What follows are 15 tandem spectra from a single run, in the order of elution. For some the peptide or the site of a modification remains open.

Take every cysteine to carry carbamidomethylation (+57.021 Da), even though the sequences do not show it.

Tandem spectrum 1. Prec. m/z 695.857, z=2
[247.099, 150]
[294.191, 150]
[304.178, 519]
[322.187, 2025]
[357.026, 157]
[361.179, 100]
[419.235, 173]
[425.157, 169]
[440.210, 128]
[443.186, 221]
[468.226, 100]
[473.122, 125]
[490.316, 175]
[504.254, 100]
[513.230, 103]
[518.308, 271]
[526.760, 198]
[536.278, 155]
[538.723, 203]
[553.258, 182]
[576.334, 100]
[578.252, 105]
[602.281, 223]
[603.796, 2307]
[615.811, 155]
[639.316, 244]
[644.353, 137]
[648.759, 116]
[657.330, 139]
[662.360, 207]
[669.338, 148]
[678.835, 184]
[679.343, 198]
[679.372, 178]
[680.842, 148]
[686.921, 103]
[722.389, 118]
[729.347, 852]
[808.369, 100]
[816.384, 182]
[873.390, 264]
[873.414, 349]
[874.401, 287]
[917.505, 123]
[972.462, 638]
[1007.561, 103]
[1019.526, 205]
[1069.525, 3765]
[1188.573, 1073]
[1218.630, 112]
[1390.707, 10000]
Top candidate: LAHPVGSPEAAADR (99%)
Ion assignments: 1390.707 precursor, 1069.525 y11, 603.796 y12++, 322.187 b3, 1188.573 y12-H2O, 729.347 y7, 972.462 y10, 304.178 b3-H2O, 873.414 y9, 518.308 b5, 639.316 y13++, 662.360 b7, 526.760 y11-NH3++, 816.384 y8, 490.316 a5, 419.235 b4, 294.191 a3, 644.353 b7-H2O, 440.210 int(PEAAA), 361.179 y3

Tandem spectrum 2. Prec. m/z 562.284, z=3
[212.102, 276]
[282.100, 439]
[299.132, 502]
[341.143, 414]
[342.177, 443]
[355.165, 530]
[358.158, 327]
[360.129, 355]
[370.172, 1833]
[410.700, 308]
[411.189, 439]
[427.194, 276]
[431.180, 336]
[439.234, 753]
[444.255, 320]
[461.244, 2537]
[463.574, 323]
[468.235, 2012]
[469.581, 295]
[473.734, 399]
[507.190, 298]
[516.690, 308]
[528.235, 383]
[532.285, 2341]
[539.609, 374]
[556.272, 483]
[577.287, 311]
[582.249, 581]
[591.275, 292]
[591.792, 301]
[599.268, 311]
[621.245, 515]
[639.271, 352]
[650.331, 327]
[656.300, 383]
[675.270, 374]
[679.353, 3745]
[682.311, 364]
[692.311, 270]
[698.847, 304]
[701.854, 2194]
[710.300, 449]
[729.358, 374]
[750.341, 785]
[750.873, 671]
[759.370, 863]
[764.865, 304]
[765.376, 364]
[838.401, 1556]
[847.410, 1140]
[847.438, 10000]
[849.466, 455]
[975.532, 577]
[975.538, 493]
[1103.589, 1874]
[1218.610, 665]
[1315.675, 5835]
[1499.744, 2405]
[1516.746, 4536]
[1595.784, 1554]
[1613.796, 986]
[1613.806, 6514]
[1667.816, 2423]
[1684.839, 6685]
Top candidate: APNSPDQKPAFAGQTR (99%)
Ion assignments: 847.438 y8, 1684.839 precursor, 1613.806 y15, 1315.675 y12, 1516.746 y14, 679.353 y6, 461.244 y4, 1499.744 y14-NH3, 532.285 y5, 701.854 y13++, 468.235 b9++, 1103.589 y10, 370.172 b4, 838.401 b8, 1595.784 y15-H2O, 1218.610 y11, 582.249 b6, 299.132 int(PNS), 975.538 y9, 556.272 precursor-H2O+++, 710.300 b7, 342.177 a4, 411.189 b8-NH3++, 341.143 int(PDQ), 682.311 a7, 639.271 int(PNSPDQ), 577.287 b11++, 410.700 b8-H2O++, 212.102 int(PN), 692.311 b7-H2O

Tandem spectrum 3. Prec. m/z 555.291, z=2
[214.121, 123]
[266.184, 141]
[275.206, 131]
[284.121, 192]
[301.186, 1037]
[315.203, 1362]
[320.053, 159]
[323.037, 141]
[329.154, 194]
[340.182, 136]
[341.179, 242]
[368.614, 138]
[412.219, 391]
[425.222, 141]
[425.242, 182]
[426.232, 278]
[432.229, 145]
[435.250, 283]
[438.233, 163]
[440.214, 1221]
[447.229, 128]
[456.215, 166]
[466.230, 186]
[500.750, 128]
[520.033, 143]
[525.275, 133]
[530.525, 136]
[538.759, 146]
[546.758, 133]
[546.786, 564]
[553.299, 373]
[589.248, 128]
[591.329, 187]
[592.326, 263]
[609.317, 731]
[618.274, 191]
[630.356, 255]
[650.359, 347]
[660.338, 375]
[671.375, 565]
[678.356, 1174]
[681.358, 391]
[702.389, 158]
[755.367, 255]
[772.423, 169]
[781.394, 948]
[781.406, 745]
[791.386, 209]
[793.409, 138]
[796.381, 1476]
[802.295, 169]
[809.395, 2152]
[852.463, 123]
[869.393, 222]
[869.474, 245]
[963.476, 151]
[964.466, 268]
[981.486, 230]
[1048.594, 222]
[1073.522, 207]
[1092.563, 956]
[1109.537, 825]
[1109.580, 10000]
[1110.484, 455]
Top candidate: RTYIGSMPGK (90%)
Ion assignments: 1109.580 precursor, 809.395 b7, 678.356 b6, 301.186 y3, 781.406 a7, 546.786 precursor-NH3++, 660.338 b6-H2O, 650.359 a6, 791.386 b7-H2O, 591.329 b5, 963.476 b9, 432.229 y4

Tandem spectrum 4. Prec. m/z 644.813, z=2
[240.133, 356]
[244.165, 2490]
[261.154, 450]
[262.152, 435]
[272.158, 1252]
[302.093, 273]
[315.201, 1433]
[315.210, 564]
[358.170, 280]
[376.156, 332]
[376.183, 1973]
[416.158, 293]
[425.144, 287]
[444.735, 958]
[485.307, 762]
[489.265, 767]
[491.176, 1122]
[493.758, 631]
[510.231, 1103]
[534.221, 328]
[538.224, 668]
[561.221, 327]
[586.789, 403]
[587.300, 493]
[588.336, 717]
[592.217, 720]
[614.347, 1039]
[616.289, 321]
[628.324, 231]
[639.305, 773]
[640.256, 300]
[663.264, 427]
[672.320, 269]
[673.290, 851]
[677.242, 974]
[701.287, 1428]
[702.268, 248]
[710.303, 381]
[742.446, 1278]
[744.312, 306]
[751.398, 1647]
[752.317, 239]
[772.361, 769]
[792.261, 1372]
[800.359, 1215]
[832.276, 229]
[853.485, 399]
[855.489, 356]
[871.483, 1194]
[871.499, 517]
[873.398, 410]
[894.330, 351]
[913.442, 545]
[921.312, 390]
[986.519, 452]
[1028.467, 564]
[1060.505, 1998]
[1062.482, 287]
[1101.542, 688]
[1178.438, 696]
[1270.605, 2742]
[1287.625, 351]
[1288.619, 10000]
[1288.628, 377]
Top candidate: WVEGRDGAGWR (60%)
Ion assignments: 1288.619 precursor, 800.359 b7, 489.265 y4, 628.324 b5
Probably mixed in: AVTPDYDADDEKEAVAPK/3 at m/z 645.31, with 244.165 y2, 272.158 b3, 315.201 y3, 485.307 y5, 614.347 y6, 742.446 y7, 871.483 y8, 986.519 y9, 1101.542 y10

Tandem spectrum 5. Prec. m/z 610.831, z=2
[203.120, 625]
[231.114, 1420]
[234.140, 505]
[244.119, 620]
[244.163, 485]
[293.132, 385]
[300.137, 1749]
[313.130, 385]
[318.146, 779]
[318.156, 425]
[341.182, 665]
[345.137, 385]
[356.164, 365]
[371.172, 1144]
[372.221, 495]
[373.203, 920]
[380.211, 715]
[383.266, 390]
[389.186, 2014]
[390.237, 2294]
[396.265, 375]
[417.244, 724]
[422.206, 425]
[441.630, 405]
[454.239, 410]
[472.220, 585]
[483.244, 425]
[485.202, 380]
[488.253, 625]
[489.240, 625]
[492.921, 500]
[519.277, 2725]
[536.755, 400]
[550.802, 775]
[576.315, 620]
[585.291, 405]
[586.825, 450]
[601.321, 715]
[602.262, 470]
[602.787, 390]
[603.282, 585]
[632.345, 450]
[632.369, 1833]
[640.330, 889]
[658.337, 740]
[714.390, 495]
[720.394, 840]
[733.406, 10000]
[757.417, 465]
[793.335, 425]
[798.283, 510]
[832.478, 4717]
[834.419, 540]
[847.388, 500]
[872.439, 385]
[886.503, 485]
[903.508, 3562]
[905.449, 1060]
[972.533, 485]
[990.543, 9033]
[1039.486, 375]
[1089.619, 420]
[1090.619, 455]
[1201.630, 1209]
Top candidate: MVSAVTLEGVSK (99%)
Ion assignments: 733.406 y7, 990.543 y10, 832.478 y8, 903.508 y9, 519.277 y5, 390.237 y4, 389.186 b4, 632.369 y6, 300.137 b3-H2O, 231.114 b2, 371.172 b4-H2O, 373.203 y4-NH3, 318.146 b3, 203.120 a2, 488.253 b5, 372.221 y4-H2O, 886.503 y9-NH3, 972.533 y10-H2O, 1090.619 y11 isotope, 1089.619 y11

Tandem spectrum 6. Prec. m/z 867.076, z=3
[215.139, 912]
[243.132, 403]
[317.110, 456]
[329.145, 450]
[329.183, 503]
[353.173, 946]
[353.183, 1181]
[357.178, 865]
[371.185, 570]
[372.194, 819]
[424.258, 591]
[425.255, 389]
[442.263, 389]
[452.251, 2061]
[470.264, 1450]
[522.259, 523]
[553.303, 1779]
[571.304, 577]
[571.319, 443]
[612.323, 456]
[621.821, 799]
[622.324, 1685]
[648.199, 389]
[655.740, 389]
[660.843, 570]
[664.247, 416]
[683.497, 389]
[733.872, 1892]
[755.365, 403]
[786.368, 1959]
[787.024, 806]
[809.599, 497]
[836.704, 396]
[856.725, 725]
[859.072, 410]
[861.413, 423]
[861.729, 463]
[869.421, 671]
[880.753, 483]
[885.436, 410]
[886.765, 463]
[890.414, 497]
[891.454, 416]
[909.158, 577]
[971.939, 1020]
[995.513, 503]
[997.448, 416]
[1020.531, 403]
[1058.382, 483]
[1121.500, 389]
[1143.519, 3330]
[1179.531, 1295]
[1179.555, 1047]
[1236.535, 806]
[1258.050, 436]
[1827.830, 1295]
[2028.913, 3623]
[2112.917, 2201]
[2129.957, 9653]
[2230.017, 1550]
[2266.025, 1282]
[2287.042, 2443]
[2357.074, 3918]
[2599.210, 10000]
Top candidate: EIAGVTSNDMDPQPTGRPGEWDVK (90%)
Ion assignments: 2599.210 precursor, 2129.957 y19, 2357.074 y22, 2028.913 y18, 1143.519 y21++, 2112.917 y19-NH3, 452.251 b5-H2O, 786.368 y22+++, 733.872 y13++, 553.303 b6-H2O, 470.264 b5, 1827.830 y16, 353.183 b4-H2O, 215.139 a2, 571.304 b6, 522.259 y9++, 329.183 int(AGVT), 317.110 int(SND), 612.323 y11-H2O++, 861.413 precursor-NH3+++, 243.132 b2, 755.365 b8-NH3, 442.263 a5

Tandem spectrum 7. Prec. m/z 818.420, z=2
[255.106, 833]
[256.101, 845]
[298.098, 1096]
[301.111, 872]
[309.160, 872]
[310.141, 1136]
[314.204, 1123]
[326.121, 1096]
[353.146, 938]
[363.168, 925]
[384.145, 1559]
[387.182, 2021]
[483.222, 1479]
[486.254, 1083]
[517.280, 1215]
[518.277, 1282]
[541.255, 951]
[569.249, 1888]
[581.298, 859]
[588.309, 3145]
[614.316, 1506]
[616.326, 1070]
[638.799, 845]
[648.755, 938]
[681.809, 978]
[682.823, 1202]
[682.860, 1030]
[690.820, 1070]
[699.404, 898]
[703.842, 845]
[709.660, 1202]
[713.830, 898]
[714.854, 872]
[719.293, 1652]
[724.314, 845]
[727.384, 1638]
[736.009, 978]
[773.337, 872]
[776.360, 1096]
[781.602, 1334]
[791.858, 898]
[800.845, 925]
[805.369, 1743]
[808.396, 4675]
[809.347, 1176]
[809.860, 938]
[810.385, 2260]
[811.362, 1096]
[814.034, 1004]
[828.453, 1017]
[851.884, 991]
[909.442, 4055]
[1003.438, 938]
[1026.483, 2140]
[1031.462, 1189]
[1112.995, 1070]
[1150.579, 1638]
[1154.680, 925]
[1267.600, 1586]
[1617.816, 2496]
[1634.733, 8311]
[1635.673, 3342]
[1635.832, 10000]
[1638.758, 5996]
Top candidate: VIGTDGALTGYAGGIDR (90%)
Ion assignments: 1635.832 precursor, 808.396 y8, 909.442 y9, 588.309 y6, 727.384 b8, 1150.579 y12, 614.316 b7, 517.280 y5, 486.254 b5, 828.453 b9, 699.404 a8, 703.842 y15-NH3++

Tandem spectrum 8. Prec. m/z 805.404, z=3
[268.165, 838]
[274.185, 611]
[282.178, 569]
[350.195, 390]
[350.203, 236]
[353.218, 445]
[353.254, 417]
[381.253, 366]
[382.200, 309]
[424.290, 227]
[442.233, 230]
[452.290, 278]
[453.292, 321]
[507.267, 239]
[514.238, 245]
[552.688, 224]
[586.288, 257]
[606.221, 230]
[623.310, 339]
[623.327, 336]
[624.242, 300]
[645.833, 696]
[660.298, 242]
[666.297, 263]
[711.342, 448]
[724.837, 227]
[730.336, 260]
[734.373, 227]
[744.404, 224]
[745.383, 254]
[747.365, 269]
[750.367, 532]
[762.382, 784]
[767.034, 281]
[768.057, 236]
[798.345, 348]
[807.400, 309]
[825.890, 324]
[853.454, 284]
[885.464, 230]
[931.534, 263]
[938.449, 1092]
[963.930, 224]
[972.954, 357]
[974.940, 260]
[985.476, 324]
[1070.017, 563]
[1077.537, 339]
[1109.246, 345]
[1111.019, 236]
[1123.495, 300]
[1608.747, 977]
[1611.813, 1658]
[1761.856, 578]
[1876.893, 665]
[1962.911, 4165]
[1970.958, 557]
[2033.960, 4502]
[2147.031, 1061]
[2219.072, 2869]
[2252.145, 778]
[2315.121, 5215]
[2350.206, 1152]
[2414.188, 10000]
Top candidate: VPAIASNAELAQELEDM(+15.99)RGEVR (90%)
Ion assignments: 2315.121 y21, 2033.960 y18, 1962.911 y17, 938.449 y16++, 2147.031 y19, 268.165 b3, 274.185 y2, 1761.856 y15, 353.218 int(PAIA), 353.254 a4, 381.253 b4, 972.954 y17-H2O++, 382.200 y6++, 853.454 b9, 452.290 b5, 745.383 y6-H2O, 442.233 y4-H2O, 424.290 a5, 724.837 y12++

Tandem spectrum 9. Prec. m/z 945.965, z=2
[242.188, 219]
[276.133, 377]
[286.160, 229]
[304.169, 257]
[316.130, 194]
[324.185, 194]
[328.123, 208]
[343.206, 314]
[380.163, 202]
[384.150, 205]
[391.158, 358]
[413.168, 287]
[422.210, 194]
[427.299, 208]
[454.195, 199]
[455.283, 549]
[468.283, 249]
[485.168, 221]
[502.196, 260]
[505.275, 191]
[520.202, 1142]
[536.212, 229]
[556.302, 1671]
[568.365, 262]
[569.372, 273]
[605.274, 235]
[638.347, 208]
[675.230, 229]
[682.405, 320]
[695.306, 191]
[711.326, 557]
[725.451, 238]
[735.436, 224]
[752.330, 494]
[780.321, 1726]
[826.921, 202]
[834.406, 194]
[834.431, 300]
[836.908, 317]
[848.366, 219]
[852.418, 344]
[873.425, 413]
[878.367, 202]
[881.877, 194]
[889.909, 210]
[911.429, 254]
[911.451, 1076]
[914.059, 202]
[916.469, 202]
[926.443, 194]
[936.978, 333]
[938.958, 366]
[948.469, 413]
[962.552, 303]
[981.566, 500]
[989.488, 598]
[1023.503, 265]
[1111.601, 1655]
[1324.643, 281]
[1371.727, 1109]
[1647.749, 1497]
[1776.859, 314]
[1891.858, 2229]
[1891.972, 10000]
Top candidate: FGADEPYPPLEDSAAALK (60%)
Ion assignments: 780.321 b7, 556.302 y11++, 1111.601 y11, 520.202 b5, 1371.727 y13, 276.133 b3, 391.158 b4, 413.168 int(ADEP), 502.196 b5-H2O, 242.188 y2-H2O

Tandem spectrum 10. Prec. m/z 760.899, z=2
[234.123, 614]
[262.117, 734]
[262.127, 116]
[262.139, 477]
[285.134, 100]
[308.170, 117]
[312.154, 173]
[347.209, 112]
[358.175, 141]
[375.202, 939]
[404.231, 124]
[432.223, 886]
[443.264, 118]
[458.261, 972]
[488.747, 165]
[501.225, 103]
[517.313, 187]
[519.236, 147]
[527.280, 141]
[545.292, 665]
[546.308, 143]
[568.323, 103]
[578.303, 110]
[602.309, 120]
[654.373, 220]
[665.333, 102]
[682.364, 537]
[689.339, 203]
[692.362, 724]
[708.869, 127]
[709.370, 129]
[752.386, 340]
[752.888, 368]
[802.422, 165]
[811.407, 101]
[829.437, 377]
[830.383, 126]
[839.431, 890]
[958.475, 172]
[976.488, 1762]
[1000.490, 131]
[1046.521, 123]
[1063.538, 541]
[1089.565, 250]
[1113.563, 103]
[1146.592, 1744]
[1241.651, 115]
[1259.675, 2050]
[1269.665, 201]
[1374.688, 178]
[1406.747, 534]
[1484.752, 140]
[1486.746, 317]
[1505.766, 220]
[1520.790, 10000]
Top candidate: NFIGIHFFSPVDK (99%)
Ion assignments: 1520.790 precursor, 1259.675 b11, 976.488 b8, 1146.592 y10, 458.261 y4, 375.202 b3, 839.431 y7, 432.223 b4, 262.117 b2, 692.362 y6, 545.292 y5, 234.123 a2, 1063.538 b9, 682.364 b6, 1406.747 y12, 262.139 y2, 829.437 b7, 752.888 precursor-NH3++ isotope, 752.386 precursor-NH3++, 1089.565 y9, 654.373 a6, 1374.688 b12, 312.154 int(PVD), 958.475 b8-H2O, 488.747 b8++, 519.236 int(HFFS), 358.175 b3-NH3, 527.280 y5-H2O, 404.231 a4, 1046.521 b9-NH3, 308.170 int(GIH), 1241.651 b11-H2O, 347.209 a3, 665.333 b6-NH3, 285.134 int(HF)

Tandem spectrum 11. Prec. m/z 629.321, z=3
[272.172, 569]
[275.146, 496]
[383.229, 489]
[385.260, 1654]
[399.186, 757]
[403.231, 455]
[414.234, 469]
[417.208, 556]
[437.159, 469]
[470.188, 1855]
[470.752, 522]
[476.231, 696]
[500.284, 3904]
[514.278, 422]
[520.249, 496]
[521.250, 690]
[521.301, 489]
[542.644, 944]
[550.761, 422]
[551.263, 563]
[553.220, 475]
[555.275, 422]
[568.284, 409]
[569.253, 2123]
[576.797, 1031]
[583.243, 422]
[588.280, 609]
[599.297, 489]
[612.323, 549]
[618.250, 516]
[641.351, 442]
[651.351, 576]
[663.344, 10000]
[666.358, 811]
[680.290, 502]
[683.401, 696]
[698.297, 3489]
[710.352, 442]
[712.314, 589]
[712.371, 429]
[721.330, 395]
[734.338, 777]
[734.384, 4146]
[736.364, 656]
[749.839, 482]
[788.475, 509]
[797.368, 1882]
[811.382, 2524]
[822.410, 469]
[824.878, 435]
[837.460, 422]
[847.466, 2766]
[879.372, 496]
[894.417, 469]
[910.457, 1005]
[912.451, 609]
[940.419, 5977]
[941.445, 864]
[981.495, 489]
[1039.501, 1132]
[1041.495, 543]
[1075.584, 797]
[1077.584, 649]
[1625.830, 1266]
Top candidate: IEPDQEVEVLAYDLPR (99%)
Ion assignments: 663.344 y5, 940.419 b8, 734.384 y6, 500.284 y4, 698.297 int(PDQEVE), 847.466 y7, 811.382 b7, 569.253 int(PDQEV), 470.188 int(EPDQ), 385.260 y3, 1625.830 y14-H2O, 1039.501 b9, 1075.584 y9, 712.314 b6, 272.172 y2, 822.410 y14++

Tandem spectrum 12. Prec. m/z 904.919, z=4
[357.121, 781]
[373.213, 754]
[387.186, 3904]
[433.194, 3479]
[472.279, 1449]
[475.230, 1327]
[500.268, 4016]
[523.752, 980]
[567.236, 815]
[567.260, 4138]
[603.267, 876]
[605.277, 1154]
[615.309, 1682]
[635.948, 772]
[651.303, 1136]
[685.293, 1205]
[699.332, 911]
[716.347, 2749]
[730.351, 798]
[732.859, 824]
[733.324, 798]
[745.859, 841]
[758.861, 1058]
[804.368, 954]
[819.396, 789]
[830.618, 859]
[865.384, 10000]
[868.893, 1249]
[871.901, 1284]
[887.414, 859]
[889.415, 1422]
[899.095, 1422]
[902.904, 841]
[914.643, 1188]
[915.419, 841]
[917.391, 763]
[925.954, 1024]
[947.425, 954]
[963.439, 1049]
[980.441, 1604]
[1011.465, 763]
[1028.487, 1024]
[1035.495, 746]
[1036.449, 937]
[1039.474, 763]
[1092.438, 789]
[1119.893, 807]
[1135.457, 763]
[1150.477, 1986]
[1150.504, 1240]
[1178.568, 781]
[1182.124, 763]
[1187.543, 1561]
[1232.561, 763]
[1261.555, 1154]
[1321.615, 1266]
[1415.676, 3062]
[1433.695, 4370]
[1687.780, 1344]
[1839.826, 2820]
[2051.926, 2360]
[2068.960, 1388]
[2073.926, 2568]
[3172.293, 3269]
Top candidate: VTDAIDTFGGGTANLMNVCYGPLVNGNPNSPYCK (90%)
Ion assignments: 865.384 y7, 1433.695 b15, 567.260 y4, 500.268 b5, 387.186 b4, 433.194 y7++, 1415.676 b15-H2O, 1839.826 y16, 716.347 b7, 615.309 b6, 472.279 a5, 1150.504 y10, 758.861 y14++, 1036.449 y9, 567.236 y10-NH3++, 730.351 y13++

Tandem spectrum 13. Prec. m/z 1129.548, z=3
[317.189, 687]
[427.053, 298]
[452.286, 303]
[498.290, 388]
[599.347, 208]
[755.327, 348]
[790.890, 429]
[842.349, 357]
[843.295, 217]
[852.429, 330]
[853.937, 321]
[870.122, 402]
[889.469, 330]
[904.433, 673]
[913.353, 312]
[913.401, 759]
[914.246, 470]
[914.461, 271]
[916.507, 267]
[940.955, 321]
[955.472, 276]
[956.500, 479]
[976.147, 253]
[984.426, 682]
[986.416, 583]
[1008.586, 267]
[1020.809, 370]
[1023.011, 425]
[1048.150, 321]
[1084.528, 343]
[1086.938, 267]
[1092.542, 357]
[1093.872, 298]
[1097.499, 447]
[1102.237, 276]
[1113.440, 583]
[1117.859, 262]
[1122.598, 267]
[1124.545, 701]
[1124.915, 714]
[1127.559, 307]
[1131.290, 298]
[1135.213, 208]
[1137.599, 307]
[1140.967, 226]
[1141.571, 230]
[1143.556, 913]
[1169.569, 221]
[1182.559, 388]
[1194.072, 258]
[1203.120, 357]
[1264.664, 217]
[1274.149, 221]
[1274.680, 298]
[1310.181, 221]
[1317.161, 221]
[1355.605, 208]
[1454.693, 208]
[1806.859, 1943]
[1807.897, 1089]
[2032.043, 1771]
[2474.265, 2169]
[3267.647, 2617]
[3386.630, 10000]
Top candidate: NLTPYHQVVEDNVAPQLIEELAASCDYAAR (90%)
Ion assignments: 3386.630 precursor, 2474.265 b22, 1806.859 y16, 2032.043 b18, 913.401 y8, 317.189 y3, 984.426 y9, 1097.499 y10, 790.890 b14++, 842.349 y7, 755.327 y6, 452.286 int(PQLI), 1355.605 y12

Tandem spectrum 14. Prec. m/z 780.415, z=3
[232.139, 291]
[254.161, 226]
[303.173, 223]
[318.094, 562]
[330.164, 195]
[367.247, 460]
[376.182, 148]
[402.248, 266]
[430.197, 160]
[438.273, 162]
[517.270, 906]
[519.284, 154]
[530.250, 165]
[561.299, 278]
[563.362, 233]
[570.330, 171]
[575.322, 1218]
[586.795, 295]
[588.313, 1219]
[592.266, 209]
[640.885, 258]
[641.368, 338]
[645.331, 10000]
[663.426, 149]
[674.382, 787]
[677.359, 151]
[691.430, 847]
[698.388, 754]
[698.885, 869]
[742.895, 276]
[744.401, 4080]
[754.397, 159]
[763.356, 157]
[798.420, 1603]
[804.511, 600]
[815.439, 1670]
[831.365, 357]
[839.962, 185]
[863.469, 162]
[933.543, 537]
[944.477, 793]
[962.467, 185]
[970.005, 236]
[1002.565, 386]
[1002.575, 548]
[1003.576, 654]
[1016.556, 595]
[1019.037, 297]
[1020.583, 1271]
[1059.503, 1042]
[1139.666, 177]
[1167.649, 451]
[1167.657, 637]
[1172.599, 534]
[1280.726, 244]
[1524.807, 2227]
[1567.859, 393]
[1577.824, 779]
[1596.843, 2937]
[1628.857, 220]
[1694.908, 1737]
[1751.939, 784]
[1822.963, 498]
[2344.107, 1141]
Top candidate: RPLPVQLESFLDEAVGADVAGR (99%)
Ion assignments: 645.331 y7, 744.401 y8, 1524.807 b13, 1694.908 b15, 815.439 y9, 798.420 b14++, 1020.583 b9, 588.313 y6, 575.322 b10-H2O++, 1059.503 y11, 517.270 y5, 698.885 b12++ isotope, 691.430 b6, 944.477 y10, 1751.939 b16, 1577.824 b14-H2O, 698.388 b12++, 1003.576 b9-NH3, 804.511 b7, 1002.575 b9-H2O, 933.543 b8, 1172.599 y12, 1822.963 b17, 367.247 b3, 1167.649 b10, 1019.037 b19++, 586.795 y12++, 232.139 y2, 402.248 y4, 1280.726 b11, 563.362 b5, 254.161 b2, 303.173 y3, 330.164 int(LES), 530.250 y11++, 438.273 int(LPVQ), 754.397 b13-NH3++, 663.426 a6

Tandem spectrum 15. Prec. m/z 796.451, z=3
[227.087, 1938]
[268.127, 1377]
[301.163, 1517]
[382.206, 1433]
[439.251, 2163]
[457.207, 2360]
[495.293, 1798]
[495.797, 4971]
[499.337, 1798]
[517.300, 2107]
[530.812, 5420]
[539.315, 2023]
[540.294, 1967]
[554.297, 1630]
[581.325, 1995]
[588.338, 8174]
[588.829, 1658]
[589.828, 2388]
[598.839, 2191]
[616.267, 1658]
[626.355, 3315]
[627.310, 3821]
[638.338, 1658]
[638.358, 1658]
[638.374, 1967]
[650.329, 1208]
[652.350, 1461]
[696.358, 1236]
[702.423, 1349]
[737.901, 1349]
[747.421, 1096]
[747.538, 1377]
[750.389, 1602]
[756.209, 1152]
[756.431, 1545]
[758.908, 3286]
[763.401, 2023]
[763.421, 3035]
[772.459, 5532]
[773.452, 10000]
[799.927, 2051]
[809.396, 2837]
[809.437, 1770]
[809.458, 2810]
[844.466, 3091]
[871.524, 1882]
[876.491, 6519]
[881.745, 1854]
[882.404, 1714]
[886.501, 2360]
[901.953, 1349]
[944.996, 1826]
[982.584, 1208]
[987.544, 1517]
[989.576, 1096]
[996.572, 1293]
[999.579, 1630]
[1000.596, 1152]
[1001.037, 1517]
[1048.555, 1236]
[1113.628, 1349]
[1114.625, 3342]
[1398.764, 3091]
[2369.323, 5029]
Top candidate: LHAAGAELIIADVNQVALAEVAAK (90%)
Ion assignments: 588.338 y6, 876.491 b9, 772.459 y8, 530.812 b11++, 758.908 b15++, 1398.764 y14, 457.207 int(DVNQ), 517.300 y5, 799.927 b16-NH3++, 763.401 b8, 871.524 y9, 495.293 b10++, 999.579 y10, 750.389 b15-NH3++, 756.431 y15++, 382.206 b8++, 1113.628 y11, 650.329 b7, 747.421 y15-H2O++, 989.576 b10

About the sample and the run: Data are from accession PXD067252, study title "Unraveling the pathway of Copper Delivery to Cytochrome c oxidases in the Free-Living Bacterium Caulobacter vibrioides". Species of origin: Caulobacter vibrioides NA1000. The sample: strain: NA1000; material: whole cells. Proteins were digested with trypsin. Data were collected on timsTOF Pro.